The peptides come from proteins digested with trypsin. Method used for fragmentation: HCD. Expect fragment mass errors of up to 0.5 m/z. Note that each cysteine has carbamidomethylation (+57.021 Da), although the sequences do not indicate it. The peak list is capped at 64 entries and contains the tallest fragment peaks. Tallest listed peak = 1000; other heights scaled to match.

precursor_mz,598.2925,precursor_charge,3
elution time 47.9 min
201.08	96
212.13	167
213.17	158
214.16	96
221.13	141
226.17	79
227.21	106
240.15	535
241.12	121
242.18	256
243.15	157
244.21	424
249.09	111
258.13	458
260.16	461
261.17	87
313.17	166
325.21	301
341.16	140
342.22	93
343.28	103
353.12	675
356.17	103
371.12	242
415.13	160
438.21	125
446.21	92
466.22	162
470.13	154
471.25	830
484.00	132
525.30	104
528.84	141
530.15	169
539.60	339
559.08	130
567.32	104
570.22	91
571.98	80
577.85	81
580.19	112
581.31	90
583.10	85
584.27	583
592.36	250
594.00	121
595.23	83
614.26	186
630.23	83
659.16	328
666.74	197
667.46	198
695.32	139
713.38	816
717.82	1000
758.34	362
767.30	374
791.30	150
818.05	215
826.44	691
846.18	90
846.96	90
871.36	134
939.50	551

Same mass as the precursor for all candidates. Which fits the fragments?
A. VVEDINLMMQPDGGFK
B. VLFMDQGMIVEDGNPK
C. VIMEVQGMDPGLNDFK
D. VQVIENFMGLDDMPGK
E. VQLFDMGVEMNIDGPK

B; VLFMDQGMIVEDGNPK.

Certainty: 0.99
Identified fragments:
244.21 y2
415.13 y4
659.16 y6
758.34 y7
871.36 y8
717.82 y13^2
791.30 b7
226.17 y2-18
341.16 y3-17
530.15 y5 or y10^2
592.36 precursor-18^3